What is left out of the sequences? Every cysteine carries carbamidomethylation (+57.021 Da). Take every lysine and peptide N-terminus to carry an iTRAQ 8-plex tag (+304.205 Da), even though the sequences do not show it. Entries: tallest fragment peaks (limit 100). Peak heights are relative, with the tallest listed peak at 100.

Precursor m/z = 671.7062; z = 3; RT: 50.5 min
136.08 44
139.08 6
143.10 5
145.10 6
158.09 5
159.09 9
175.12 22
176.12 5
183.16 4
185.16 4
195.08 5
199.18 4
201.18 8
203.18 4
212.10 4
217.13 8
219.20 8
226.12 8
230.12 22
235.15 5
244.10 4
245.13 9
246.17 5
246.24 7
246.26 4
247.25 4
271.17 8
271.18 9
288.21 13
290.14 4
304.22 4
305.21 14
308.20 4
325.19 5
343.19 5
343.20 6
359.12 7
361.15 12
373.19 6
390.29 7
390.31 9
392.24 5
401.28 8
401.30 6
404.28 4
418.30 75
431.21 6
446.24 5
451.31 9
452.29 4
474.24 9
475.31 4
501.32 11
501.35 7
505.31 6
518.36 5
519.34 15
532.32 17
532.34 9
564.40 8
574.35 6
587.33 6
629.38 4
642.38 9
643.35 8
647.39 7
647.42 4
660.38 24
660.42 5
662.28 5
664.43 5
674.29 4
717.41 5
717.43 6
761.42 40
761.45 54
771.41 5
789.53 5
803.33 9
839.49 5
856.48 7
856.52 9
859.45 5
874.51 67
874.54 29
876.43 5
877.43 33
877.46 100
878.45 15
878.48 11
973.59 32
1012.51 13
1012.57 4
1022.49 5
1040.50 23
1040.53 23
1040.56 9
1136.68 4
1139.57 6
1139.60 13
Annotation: b5 = 877.46, b1 = 418.30, y7 = 874.51, y6 = 761.45, immonium Y = 136.08, y8 = 973.59, y5 = 660.38, b6 = 1040.53, int(TQ) = 230.12, y1 = 175.12, b2 = 519.34, intact tag = 305.21, b7 = 1139.60, y2 = 288.21, y4 = 532.34, int(LTQM) = 474.24, y7-H2O = 856.52, int(MI) = 245.13, y3 = 401.28, y2-NH3 = 271.17, y5-NH3 = 643.35, b3 = 647.39, a1 = 390.29, int(QDD) = 359.12, int(LTQ) = 343.20, int(QMI) = 373.19, y1-NH3 = 158.09, b6-H2O = 1022.49, int(LTQ-H2O) = 325.19, b5-H2O = 859.45, b3-H2O = 629.38
Ranked matches:
1. LTQDDYVLTQMILR, confident
Modified residues: only the fixed ones
Chemical formula: C82[13C]7H149N22[15N]O27S
Theoretical neutral mass: 2012.0919 Da
Mass error: +2.4 ppm
Cleavages seen: 12 of 13
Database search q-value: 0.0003
From protein: BD-FAE-like domain-containing protein (AFMID, A0ABI7ZWC9)
Species: Felis catus
Observed mass: 2012.097 Da

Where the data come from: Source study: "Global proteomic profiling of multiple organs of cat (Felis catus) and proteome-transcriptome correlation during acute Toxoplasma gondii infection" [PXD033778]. Species of origin: Felis catus. Recorded for this sample: time: 7 days post-infection. Enzyme used for proteolysis: trypsin. Analysis was carried out on TripleTOF 5600.